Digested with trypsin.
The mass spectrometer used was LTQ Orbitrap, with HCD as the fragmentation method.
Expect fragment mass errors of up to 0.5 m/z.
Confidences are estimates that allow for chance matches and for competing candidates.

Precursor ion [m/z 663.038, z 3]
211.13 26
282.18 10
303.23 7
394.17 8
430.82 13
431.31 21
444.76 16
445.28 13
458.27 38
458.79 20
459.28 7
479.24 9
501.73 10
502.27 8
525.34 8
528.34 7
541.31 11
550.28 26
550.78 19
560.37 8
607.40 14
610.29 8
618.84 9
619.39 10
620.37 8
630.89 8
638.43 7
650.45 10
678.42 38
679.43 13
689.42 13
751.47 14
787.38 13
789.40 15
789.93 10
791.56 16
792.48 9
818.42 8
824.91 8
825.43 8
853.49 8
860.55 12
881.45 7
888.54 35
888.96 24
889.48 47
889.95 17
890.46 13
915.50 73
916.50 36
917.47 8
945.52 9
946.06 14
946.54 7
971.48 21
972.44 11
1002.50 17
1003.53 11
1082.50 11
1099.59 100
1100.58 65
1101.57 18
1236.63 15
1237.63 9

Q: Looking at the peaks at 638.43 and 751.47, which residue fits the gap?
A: A gap of 113.04 fits leucine or isoleucine (L/I), residue mass 113.08.

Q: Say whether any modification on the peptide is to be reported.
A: No.

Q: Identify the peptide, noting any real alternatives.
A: {"PLAKDLLHPSPEEEKRK": 0.99}

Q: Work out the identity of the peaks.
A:
  303.23 y2
  431.31 y3
  560.37 y4
  689.42 y5
  818.42 y6
  915.50 y7
  458.27 y7²⁺
  1002.50 y8
  501.73 y8²⁺
  1099.59 y9
  550.28 y9²⁺
  1236.63 y10
  618.84 y10²⁺
  789.40 y13²⁺
  853.49 y14²⁺
  889.48 y15²⁺
  945.52 y16²⁺
  630.89 y16³⁺
  211.13 b2
  282.18 b3
  525.34 b5
  638.43 b6
  751.47 b7
  888.54 b8
  444.76 b8²⁺
  1082.50 y9-NH3
  541.31 y9-H2O²⁺
  916.50 y7 iso1
  1003.53 y8 iso1
  1100.58 y9 iso1
  1237.63 y10 iso1

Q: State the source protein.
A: Small ribosomal subunit protein eS27 (RPS27, P42677), residues 2 to 18.

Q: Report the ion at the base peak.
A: Peak m/z 1099.59 -> y9: the last 9 residues (PSPEEEKRK), charge 1+.

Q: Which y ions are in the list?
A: y2, y3, y4, y5, y6, y7, y8, y9, y10, y13, y14, y15 and y16.